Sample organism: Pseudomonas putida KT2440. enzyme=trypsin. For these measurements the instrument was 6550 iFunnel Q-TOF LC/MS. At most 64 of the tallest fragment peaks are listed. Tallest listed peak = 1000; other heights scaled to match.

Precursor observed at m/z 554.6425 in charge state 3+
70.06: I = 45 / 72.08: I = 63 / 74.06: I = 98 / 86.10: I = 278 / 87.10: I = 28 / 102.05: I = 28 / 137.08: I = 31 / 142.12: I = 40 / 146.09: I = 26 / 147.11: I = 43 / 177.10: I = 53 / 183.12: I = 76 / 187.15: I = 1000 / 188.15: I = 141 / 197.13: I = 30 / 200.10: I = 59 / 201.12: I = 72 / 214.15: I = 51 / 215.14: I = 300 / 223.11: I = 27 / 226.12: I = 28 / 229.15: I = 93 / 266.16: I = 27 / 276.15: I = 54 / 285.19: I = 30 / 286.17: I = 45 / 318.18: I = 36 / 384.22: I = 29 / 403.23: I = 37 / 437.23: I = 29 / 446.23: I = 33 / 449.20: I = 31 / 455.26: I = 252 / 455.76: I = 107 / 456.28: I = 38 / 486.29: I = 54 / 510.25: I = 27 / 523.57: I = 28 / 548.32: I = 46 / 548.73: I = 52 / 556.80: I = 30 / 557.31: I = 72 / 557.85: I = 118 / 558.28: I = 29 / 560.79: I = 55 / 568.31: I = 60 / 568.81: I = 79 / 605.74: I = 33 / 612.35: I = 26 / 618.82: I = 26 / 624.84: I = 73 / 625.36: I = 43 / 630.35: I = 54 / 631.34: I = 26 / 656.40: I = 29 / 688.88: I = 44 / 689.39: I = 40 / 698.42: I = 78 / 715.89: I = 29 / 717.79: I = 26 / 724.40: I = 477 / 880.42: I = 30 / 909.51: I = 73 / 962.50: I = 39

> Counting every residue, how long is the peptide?
It contains 15 residues.

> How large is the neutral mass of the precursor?
1660.906 Da = 3 × (m/z − 1.00728).

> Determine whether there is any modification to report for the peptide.
Nope.

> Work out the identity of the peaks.
147.11 y1; 74.06 y1^2+; 276.15 y2; 486.29 y4; 656.40 y6; 568.31 y10^2+; 624.84 y11^2+; 688.88 y12^2+; 724.40 y13^2+; 215.14 b2; 286.17 b3; 510.25 y9-NH3^2+; 715.89 y13-NH3^2+; 197.13 b2-H2O; 187.15 a2; 200.10 internal AQ; 70.06 P immonium; 72.08 V immonium; 86.10 L/I immonium; 102.05 E immonium; 568.81 y10^2+ isotope

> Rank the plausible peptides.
{"TIAQLVENHGLPIEK": 0.99}

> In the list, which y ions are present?
y1, y2, y4, y6, y10, y11, y12 and y13.